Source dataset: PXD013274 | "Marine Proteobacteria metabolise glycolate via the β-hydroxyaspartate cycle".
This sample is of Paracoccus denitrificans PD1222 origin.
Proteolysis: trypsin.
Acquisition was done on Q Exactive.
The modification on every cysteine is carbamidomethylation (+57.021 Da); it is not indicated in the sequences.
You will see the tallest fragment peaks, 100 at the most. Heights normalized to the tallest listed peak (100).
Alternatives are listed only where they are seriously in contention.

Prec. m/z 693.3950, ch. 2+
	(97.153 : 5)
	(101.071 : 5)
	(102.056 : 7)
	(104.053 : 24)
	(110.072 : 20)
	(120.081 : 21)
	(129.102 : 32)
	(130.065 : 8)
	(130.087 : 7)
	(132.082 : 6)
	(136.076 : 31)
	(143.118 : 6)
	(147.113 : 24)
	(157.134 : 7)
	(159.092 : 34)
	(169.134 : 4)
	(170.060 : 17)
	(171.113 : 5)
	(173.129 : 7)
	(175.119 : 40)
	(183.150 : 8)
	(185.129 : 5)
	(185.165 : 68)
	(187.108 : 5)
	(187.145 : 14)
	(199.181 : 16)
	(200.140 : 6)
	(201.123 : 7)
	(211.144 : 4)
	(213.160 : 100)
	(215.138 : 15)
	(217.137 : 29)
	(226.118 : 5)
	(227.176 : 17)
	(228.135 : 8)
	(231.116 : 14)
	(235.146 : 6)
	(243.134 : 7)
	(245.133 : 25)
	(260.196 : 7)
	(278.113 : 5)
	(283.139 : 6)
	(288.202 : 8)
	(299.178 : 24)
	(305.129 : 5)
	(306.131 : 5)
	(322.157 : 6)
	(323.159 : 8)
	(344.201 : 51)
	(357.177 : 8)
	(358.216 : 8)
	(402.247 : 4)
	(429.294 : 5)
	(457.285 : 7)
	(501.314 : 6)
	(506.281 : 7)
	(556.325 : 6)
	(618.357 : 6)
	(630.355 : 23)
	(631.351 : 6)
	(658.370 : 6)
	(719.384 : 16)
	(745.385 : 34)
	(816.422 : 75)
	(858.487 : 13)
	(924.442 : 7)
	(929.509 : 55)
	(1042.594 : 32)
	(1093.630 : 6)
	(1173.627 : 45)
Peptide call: IVMLLADEVNIR, probability 0.99
Modifications: none
Chemical formula: C61H108N16O18S
Monoisotopic mass: 1384.7748 Da
Precursor error: +0.5 ppm
Matched intensity: 61%
Backbone bonds with an ion: 10 of 11
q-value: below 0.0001
Protein's organism: Paracoccus denitrificans
Precursor neutral mass: 1384.775 Da
Order not shown by the fragments: I1-V2
Fragment ions: 213.16 is b2 | 816.42 is y7 | 185.17 is a2 | 929.51 is y8 | 344.20 is b3 | 1173.63 is y10 | 175.12 is y1 | 745.39 is y6 | 1042.59 is y9 | 217.14 is ML-CO internal | 245.13 is ML internal | 104.05 is imm. M | 630.36 is y5 | 227.18 is LL internal | 199.18 is LL-CO internal | 231.12 is VM internal | 358.22 is MLL internal | 288.20 is y2 | 228.14 is NI internal | 157.13 is LA-CO internal | 457.29 is b4 | 102.06 is imm. E | 200.14 is NI-CO internal | 501.31 is y4 | 185.13 is LA internal | 402.25 is y3